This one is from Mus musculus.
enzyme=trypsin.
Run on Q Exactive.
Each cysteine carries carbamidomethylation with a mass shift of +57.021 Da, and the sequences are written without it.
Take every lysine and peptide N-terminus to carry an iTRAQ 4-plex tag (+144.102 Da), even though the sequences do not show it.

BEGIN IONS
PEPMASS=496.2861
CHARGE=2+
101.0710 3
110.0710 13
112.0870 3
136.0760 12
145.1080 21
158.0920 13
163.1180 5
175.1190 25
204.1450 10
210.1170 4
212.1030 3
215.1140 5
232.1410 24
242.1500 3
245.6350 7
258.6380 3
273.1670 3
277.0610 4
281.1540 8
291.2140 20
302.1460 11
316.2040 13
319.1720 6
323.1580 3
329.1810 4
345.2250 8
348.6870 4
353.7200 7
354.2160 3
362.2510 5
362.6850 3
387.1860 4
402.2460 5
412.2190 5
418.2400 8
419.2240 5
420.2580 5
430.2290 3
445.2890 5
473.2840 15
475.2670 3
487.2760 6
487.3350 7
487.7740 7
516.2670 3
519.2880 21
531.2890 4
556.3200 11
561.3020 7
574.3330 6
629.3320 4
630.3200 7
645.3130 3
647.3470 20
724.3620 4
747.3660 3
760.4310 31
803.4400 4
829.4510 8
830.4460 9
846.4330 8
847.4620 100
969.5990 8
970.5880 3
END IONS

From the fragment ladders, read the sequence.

The neutral mass of the precursor (m/z 496.2861, 2+) is 990.558 Da.

Here is the y series, read from the C-terminus and starting from water plus a proton (19.018):
y1 175.1190: +156.1012 = R
y3 319.1720: +144.0530 = a gap consistent with G + S
y4 418.2400: +99.0680 = V
y5 519.2880: +101.0480 = T
y6 647.3470: +128.0590 = Q
MH+ - last y ion: 344.22 = a gap consistent with L/I + S, or T + V, after taking off the terminal +144.10

b series read N-terminus first; origin at a proton (1.007):
b1 232.1410: +231.1337 = S with the terminal +144.10
b2 345.2250: +113.0840 = L/I
b3 473.2840: +128.0590 = Q
b4 574.3330: +101.0490 = T
b 760.4310: +186.0980 = a gap consistent with W, or S + V
Going from the last b ion to the whole peptide (MH+ minus water): 213.12 = a gap consistent with G + R, or N + V

b 760.4310 plus y 319.1720 differs from the neutral mass plus two protons by 87.03 = S
b 760.4310 plus y 175.1190 differs from the neutral mass plus two protons by 57.02 = G

Sequence matched: SLQTVSGR (theoretical mass 990.558 Da). The mass differences alone cannot distinguish L from I.

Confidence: 99%
Identified fragments: Q immonium (101.0710), R-NH3 immonium (112.0870), cleaved tag (145.1080), y1-NH3 (158.0920), y1 (175.1190), a1 (204.1450), y2-NH3 (215.1140), b1 (232.1410), internal LQ (242.1500), y3-NH3 (302.1460), y3 (319.1720), internal QTV (329.1810), b2 (345.2250), y4 (418.2400), a3 (445.2890), b3 (473.2840), p-H2O++ (487.2760), p-NH3++ (487.7740), y5 (519.2880), b4-H2O (556.3200), b4 (574.3330), y6-H2O (629.3320), y6-NH3 (630.3200), y6 (647.3470), b6 (760.4310)